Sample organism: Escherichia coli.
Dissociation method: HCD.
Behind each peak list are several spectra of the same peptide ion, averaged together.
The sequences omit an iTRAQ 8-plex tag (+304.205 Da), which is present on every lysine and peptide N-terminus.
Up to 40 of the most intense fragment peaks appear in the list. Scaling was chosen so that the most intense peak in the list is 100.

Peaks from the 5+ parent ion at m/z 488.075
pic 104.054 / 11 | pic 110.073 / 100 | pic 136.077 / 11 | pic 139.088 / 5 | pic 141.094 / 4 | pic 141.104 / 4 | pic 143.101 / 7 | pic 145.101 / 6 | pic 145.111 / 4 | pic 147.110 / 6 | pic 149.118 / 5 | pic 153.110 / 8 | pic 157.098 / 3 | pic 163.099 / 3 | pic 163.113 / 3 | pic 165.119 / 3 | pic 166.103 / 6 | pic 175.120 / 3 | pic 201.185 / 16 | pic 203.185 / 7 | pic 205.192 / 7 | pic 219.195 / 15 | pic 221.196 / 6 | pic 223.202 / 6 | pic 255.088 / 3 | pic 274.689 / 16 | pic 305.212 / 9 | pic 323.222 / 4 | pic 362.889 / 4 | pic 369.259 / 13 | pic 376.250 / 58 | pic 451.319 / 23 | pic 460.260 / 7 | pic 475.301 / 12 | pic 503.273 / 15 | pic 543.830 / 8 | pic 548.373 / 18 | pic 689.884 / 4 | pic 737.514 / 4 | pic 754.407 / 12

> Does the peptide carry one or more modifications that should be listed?
None.

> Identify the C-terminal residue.
Lysine, K.

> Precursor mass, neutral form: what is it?
Result 2435.339 Da; calc: (m/z − 1.00728) × 5.

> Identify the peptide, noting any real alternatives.
KPDHYEEIHMPK, confident

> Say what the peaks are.
451.319: y1
548.373: y2
274.689: y2²⁺
737.514: b1
369.259: b1²⁺
475.301: b3²⁺
543.830: b4²⁺
362.889: b4³⁺
689.884: b6²⁺
460.260: b6³⁺
754.407: b7²⁺
503.273: b7³⁺
104.054: immonium M
110.073: immonium H
136.077: immonium Y
305.212: tag ion

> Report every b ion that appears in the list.
b1, b3, b4, b6 and b7.